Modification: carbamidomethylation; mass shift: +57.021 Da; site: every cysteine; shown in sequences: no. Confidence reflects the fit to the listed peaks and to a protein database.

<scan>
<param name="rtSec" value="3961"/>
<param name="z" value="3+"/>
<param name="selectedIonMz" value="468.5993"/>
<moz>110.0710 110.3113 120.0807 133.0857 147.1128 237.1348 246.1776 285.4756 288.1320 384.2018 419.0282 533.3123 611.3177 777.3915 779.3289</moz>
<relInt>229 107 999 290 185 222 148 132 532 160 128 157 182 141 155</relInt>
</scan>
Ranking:
  VHFLNFITWVK | 0.99
Calculated mass: 1402.7761 Da
Error: -0.1 ppm
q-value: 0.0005
Fragment assignments:
  110.0710 imm H
  120.0807 imm F
  147.1128 y1
  237.1348 b2
  246.1776 y2
  288.1320 internal TW
  384.2018 b3
  533.3123 y4

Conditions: Recorded for this sample: organism: Helicobacter pylori. For digestion, trypsin was used.